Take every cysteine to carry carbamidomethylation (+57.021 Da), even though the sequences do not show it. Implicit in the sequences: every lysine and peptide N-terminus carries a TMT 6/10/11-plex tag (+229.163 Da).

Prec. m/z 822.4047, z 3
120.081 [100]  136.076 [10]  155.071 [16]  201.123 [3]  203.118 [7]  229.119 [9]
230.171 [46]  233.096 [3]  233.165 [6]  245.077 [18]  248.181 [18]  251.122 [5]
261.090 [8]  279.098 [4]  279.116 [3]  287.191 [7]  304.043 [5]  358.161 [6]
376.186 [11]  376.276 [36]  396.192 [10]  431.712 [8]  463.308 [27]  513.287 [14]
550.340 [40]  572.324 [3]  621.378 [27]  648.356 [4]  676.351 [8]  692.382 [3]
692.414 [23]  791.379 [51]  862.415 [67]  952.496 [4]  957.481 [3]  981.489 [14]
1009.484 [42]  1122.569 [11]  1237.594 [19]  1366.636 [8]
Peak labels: F immonium 120.08 | Y immonium 136.08 | int(LD-CO) 201.12 | int(LD) 229.12 | whole tag 230.17 | int(ME-CO) 233.10 | int(DE) 245.08 | int(FM-CO) 251.12 | int(ME) 261.09 | int(YD) 279.10 | int(FM) 279.12 | b1 287.19 | int(LDE) 358.16 | int(FLD) 376.19 | y1 376.28 | y2 463.31 | b3 513.29 | y3 550.34 | y4 621.38 | a4 648.36 | b4 676.35 | y5 692.41 | b5 791.38 | b6 862.42 | y7 952.50 | a7 981.49 | b7 1009.48 | b8 1122.57 | b9 1237.59 | b10 1366.64
Possible peptides:
1) GPEYDAFLDEFMEAASSK [confident]
Mods: only the fixed ones | Monoisotopic mass: 2464.1874 Da | Precursor error: +2.0 ppm | Intensity explained: 89% | Backbone bonds with an ion: 15 of 17 | From protein: NADP-dependent malic enzyme (Me1, P06801) | Taxon: Mus musculus

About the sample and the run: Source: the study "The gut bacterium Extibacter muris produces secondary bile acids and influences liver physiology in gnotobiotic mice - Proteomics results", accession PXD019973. The sample under study is from Mus musculus. Experimental condition: material: liver. The peptides come from proteins digested with trypsin. MS/MS acquired on Q Exactive HF.